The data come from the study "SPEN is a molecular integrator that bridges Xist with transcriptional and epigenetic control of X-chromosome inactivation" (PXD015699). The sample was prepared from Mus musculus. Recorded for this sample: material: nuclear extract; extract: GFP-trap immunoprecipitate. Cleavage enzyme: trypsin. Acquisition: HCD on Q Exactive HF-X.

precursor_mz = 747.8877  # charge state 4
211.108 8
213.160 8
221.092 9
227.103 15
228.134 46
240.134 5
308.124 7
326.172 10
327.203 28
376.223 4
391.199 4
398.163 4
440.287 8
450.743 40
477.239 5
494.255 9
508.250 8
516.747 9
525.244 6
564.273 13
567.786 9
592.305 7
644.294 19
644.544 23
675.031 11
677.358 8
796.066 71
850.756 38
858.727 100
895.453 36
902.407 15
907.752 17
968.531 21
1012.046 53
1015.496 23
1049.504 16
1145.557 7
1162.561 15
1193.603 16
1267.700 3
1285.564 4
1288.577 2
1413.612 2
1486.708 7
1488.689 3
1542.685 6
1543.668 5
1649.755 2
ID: VQVLYPDGQAQMIHPKPADFRNPGPGR
Estimated confidence: strong
Modifications: none
Molecular formula: C133H206N40O37S
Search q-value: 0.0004
Precursor neutral mass: 2987.522 Da
Residues whose order the peaks leave open: V1-Q2, P6-Q11, M12-K16, P17-A18, F20-R27
Labelled peaks:
211.108  b2-NH3
228.134  b2
327.203  b3
376.223  internal VLY
440.287  b4
450.743  y8++
508.250  y9++
592.305  y11++
796.066  y22+++
895.453  y16++
1015.496  y9
1193.603  y22++